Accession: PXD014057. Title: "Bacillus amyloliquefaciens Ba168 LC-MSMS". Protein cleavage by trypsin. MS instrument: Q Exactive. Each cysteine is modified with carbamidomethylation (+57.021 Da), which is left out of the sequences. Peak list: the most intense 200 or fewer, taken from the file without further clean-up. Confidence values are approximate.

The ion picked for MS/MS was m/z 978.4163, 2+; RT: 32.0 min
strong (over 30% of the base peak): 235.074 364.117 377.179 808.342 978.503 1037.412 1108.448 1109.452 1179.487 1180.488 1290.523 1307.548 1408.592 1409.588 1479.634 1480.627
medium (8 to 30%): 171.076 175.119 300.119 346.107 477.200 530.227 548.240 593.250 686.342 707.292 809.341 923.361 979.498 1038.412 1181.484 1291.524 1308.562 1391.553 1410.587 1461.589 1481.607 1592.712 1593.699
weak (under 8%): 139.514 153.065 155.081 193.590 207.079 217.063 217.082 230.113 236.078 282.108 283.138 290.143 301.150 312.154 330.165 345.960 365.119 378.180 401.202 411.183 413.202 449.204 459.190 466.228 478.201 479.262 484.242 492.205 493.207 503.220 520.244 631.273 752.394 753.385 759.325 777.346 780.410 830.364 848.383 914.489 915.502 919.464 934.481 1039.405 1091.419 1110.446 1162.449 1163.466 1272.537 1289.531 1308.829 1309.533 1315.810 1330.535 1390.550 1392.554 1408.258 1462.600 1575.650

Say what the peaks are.
175.119 y1+, 290.143 y2+, 377.179 y3+, 492.205 y4+, 593.250 y5+, 707.292 y6+, 808.342 y7+, 923.361 y8+, 1037.412 y9+, 1108.448 y10+, 1179.487 y11+, 1307.548 y12+, 1408.592 y13+, 1479.634 y14+, 1592.712 y15+, 235.074 b2+, 364.117 b3+, 477.200 b4+, 548.240 b5+, 777.346 b7+, 848.383 b8+, 1091.419 y10-NH3+, 1162.449 y11-NH3+, 1289.531 y12-H2O+, 1290.523 y12-NH3+, 1391.553 y13-NH3+, 171.076 b2-CH4SO+, 217.063 b2-H2O+, 300.119 b3-CH4SO+, 346.107 b3-H2O+, 413.202 b4-CH4SO+, 459.190 b4-H2O+, 484.242 b5-CH4SO+, 530.227 b5-H2O+, 631.273 b6-H2O+, 759.325 b7-H2O+, 830.364 b8-H2O+, 207.079 a2+, 449.204 a4+, 520.244 a5+, 217.082 internal SE, 230.113 internal TQ, 283.138 internal ATQ-H2O, 301.150 internal ATQ, 312.154 internal SEL-H2O, 330.165 internal SEL, 401.202 internal SELA, 236.078 b2+ M+1, 365.119 b3+ M+1, 378.180 y3+ M+1, 478.201 b4+ M+1, 493.207 y4+ M+1, 809.341 y7+ M+1, 1038.412 y9+ M+1, 1109.452 y10+ M+1, 1180.488 y11+ M+1, 1181.484 y11+ M+2, 1291.524 y12-NH3+ M+1, 1308.562 y12+ M+1, 1392.554 y13-NH3+ M+1, 1409.588 y13+ M+1, 1410.587 y13+ M+2, 1480.627 y14+ M+1

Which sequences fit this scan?
M(+15.99)SELATQAANDTNTDSDR (0.99)

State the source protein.
Flagellin (A0A4Y5N1H5), residues 90 to 107 (shared; other genes: 3).

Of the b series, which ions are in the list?
b2, b3, b4, b5, b7 and b8.

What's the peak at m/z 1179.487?
mz=1179.487; ion=y11+; description=the last 11 residues (AANDTNTDSDR), charge 1+